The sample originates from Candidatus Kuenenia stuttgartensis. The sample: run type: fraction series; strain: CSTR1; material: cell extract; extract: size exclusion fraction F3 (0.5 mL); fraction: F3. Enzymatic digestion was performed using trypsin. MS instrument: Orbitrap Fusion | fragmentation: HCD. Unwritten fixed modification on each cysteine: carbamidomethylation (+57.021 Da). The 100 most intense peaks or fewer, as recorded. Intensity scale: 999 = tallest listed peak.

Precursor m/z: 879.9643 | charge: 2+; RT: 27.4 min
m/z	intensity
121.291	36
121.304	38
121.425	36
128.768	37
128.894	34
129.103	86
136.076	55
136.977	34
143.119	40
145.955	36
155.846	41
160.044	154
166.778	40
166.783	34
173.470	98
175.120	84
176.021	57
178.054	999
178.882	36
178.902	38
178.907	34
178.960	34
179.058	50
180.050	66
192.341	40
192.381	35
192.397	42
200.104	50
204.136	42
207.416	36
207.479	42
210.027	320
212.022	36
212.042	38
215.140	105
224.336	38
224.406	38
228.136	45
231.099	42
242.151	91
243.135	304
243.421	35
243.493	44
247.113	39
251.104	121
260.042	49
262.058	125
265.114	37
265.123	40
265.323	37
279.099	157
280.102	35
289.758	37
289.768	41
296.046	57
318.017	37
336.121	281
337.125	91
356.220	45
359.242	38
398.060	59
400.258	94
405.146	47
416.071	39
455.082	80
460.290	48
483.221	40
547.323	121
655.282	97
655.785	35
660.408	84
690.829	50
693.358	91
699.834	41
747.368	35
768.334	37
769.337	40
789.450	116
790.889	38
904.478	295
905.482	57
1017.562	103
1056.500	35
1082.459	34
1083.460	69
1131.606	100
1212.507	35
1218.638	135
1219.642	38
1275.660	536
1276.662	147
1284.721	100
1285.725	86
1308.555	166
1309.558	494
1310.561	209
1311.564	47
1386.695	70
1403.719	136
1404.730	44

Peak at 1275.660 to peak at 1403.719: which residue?
Between the peaks lies a gap of 128.059, matching glutamine (Q), for which the residue mass is 128.059.

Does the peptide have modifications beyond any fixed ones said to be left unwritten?
No, none to report.

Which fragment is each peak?
- 175.120: y1
- 215.140: a2
- 243.135: b2
- 356.220: b3
- 359.242: y3
- 460.290: y4
- 547.323: y5
- 660.408: y6
- 693.358: y13-18^2
- 789.450: y7
- 904.478: y8
- 905.482: y8+i
- 1017.562: y9
- 1131.606: y10
- 1218.638: y11
- 1219.642: y11+i
- 1275.660: y12
- 1276.662: y12+i
- 1386.695: y13-17
- 1403.719: y13
- 1404.730: y13+i

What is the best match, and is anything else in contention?
LEIQGSNIDELSTAIR
P(correct): 99%

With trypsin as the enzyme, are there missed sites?
The peptide contains none.

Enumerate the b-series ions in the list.
b2 and b3.